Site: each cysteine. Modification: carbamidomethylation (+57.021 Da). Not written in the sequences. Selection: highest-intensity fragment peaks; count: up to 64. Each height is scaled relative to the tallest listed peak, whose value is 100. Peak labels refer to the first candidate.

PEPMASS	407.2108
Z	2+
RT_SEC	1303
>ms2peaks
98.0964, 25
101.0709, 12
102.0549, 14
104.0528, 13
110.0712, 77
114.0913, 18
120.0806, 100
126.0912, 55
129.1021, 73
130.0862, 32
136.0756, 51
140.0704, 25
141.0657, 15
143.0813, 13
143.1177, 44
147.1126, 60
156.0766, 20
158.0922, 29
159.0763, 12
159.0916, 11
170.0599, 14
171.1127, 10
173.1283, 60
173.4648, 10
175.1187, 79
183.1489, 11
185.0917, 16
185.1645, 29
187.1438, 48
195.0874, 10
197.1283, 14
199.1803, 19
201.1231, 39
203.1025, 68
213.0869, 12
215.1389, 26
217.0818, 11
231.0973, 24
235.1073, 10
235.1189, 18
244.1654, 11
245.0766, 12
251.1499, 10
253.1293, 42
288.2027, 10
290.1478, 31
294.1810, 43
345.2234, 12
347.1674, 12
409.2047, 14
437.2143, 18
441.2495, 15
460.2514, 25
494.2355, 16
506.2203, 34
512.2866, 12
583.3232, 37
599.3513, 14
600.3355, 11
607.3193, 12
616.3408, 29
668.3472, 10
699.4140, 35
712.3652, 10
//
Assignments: 120.08 [imm F], 129.10 [y1-H2O], 203.10 [a2], 147.11 [y1], 294.18 [y2], 583.32 [y5], 130.09 [y1-NH3], 290.15 [internal-AAF], 231.10 [b2], 441.25 [y3], 102.05 [imm E], 213.09 [b2-H2O], 512.29 [y4], 712.37 [y6]
Top candidate: TEAAFFK, 99%
Elemental formula: C39H56N8O11
Calculated mass: 812.4069 Da
Precursor error: +0.2 ppm
Intensity explained: 31%
Bonds covered: 6 of 6
Neutral mass: 812.407 Da
Residues the ladder does not order: none

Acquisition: Mouse cecal microbial communities were incubated anaerobically in diluted medium with inulin, either unlabeled or uniformly 13C-labeled, to trace substrate assimilation into proteins by proteomic stable isotope probing. Samples were taken over a 24-hour time course (0–24 h) with biological replicates and analysed by label-free metaproteomics. Peptides were produced with trypsin as the protease. The fragmentation method was HCD, and the measurements were made on Orbitrap Fusion.